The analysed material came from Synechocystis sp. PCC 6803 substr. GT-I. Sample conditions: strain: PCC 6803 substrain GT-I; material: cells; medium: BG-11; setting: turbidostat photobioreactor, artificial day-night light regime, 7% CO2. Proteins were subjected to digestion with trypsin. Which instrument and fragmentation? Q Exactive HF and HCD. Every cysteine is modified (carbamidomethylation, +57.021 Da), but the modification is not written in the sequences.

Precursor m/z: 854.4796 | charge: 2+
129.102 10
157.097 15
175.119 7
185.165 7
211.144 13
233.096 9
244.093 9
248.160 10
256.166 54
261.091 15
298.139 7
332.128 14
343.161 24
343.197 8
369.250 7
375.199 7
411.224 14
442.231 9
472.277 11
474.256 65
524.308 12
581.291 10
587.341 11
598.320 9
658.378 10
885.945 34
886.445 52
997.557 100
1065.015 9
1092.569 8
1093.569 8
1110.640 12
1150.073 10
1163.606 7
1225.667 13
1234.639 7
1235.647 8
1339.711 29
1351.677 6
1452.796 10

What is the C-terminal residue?
K (lysine).

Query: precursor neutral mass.
That works out to 1706.945 Da: (m/z − 1.00728) × 2.

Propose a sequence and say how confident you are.
GVVINDIPLEALPETK
Chance of being right: 99%

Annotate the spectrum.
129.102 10 a2
157.097 15 b2
175.119 7 unknown
185.165 7 unknown
211.144 13 int(IP)
233.096 9 unknown
244.093 9 unknown
248.160 10 y2
256.166 54 b3
261.091 15 unknown
298.139 7 unknown
332.128 14 unknown
343.161 24 int(IND)
343.197 8 unknown
369.250 7 b4
375.199 7 unknown
411.224 14 int(PLEA)
442.231 9 int(VIND)
472.277 11 unknown
474.256 65 y4
524.308 12 int(PLEAL)
581.291 10 b6-NH3
587.341 11 y5
598.320 9 b6
658.378 10 y6
885.945 34 unknown
886.445 52 unknown
997.557 100 y9
1065.015 9 unknown
1092.569 8 unknown
1093.569 8 unknown
1110.640 12 y10
1150.073 10 unknown
1163.606 7 unknown
1225.667 13 y11
1234.639 7 unknown
1235.647 8 unknown
1339.711 29 y12
1351.677 6 unknown
1452.796 10 y13